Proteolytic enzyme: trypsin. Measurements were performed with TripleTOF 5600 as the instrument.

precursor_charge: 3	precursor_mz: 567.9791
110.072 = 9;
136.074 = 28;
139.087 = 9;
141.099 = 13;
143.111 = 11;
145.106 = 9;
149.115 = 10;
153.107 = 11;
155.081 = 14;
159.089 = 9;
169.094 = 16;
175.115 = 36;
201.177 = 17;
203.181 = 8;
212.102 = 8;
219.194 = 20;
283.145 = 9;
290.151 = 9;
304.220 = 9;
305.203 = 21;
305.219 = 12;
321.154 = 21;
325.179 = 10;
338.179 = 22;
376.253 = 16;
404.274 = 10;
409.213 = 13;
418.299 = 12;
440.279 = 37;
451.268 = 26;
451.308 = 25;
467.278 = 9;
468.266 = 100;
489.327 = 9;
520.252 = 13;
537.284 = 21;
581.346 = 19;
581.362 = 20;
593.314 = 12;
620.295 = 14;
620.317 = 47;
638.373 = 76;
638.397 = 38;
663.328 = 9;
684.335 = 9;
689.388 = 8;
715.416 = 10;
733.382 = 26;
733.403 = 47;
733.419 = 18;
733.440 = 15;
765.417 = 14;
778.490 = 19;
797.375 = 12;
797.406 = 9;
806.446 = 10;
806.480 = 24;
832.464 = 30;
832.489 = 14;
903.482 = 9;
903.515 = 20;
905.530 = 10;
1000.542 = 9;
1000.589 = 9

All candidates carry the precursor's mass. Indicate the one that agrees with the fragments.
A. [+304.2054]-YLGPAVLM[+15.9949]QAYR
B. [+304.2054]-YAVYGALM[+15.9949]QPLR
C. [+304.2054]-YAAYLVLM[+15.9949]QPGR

Choice A, [+304.2054]-YLGPAVLM[+15.9949]QAYR.

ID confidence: 99%
Fragment matches:
m/z 136.074: immonium Y
m/z 321.154: y2-NH3
m/z 338.179: y2
m/z 409.213: y3
m/z 440.279: a1
m/z 520.252: y4-NH3
m/z 537.284: y4
m/z 581.362: b2
m/z 620.317: y5-CH4SO
m/z 638.373: b3
m/z 797.406: y6
m/z 806.480: b5
m/z 832.464: y7-CH4SO
m/z 905.530: b6